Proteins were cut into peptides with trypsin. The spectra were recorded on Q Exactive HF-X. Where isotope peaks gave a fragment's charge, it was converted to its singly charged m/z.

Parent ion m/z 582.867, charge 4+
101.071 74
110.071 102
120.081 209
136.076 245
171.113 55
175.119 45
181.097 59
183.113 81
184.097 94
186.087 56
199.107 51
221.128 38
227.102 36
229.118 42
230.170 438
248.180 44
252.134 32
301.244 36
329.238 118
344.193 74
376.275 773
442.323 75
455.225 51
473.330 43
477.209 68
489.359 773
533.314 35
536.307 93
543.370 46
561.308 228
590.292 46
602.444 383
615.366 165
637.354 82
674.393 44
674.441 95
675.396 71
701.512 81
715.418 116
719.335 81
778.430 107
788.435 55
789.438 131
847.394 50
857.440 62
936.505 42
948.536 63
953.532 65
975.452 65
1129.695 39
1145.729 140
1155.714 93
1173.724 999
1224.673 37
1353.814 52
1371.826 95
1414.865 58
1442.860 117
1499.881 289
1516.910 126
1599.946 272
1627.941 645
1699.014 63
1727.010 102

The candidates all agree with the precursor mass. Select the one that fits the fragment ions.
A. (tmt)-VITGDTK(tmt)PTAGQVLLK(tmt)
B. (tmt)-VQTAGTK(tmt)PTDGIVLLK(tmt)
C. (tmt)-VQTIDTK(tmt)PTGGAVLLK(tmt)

(tmt)-VITGDTK(tmt)PTAGQVLLK(tmt), labeled A.

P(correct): 0.99
Annotated peaks: immonium Q at 101.071, internal PT-CO at 171.113, internal PT-H2O at 181.097, internal GQ at 186.087, internal PT at 199.107, tag ion at 230.170, a1 at 301.244, b1 at 329.238, y1 at 376.275, b2 at 442.323, internal PTAGQ at 455.225, y2 at 489.359, b3 at 543.370, y3 at 602.444, y4 at 701.512, b5 at 715.418, a7 at 1145.729, b7 at 1173.724, b9-H2O at 1353.814, b9 at 1371.826, a10 at 1414.865, b10 at 1442.860, b11 at 1499.881, a12 at 1599.946, b12 at 1627.941, a13 at 1699.014, b13 at 1727.010